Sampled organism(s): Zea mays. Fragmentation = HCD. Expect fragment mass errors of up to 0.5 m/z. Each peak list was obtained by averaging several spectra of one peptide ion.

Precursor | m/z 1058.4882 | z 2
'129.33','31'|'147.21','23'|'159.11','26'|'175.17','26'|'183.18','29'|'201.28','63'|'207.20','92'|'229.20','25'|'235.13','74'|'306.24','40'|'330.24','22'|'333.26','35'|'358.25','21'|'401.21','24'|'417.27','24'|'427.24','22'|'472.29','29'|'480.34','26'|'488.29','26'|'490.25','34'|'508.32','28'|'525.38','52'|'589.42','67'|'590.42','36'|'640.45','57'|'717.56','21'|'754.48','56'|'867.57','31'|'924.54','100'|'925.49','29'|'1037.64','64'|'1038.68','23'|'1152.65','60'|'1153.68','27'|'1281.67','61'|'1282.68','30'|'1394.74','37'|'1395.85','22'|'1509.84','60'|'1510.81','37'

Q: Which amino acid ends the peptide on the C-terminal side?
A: Lysine [K].

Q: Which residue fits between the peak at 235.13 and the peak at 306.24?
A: The residue matching the gap of 71.11 is alanine (A), residue mass 71.04.

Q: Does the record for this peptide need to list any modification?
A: Modified: yes (carbamidomethylation on C15).

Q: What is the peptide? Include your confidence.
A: SFASDVDLEDLGLNC[Carbamidomethyl]FWK
Posterior probability: 99%

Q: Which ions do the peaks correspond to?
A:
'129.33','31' [none]|'147.21','23' [y1+]|'159.11','26' [imm(W)]|'175.17','26' [none]|'183.18','29' [none]|'201.28','63' [none]|'207.20','92' [a2+]|'229.20','25' [none]|'235.13','74' [b2+]|'306.24','40' [b3+]|'330.24','22' [none]|'333.26','35' [y2+]|'358.25','21' [none]|'401.21','24' [none]|'417.27','24' [none]|'427.24','22' [none]|'472.29','29' [none]|'480.34','26' [y3+]|'488.29','26' [none]|'490.25','34' [b5-H2O+]|'508.32','28' [b5+]|'525.38','52' [none]|'589.42','67' [b6-H2O+]|'590.42','36' [none]|'640.45','57' [y4+]|'717.56','21' [none]|'754.48','56' [y5+]|'867.57','31' [y6+]|'924.54','100' [y7+]|'925.49','29' [y7+ 13C]|'1037.64','64' [y8+]|'1038.68','23' [y8+ 13C]|'1152.65','60' [y9+]|'1153.68','27' [y9+ 13C]|'1281.67','61' [y10+]|'1282.68','30' [y10+ 13C]|'1394.74','37' [y11+]|'1395.85','22' [y11+ 13C]|'1509.84','60' [y12+]|'1510.81','37' [y12+ 13C]

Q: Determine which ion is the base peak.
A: The peak at m/z 924.54 is assigned to y7+, which represents the last 7 residues (GLNCFWK), charge 1+.

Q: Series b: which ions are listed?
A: b2, b3 and b5.